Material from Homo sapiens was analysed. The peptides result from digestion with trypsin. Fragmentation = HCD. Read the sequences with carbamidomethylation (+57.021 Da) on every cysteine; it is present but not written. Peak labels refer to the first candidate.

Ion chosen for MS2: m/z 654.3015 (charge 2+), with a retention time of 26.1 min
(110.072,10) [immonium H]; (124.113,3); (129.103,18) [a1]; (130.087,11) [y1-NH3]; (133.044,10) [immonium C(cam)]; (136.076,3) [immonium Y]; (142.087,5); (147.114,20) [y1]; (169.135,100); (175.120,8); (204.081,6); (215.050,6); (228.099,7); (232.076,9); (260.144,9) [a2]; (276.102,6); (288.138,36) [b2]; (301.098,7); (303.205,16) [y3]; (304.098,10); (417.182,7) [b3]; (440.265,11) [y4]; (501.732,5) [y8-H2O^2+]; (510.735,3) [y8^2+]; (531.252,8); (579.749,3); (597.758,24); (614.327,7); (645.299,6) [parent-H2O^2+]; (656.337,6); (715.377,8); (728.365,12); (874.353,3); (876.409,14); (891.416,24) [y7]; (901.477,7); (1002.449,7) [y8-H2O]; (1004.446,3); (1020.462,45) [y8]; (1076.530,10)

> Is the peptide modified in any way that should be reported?
Yes. Reportable: carbamylation on the N-terminus.

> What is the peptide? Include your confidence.
(+43.01)-LMEYCQHGVK [0.99]

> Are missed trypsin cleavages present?
None were missed.

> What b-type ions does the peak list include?
b2 and b3.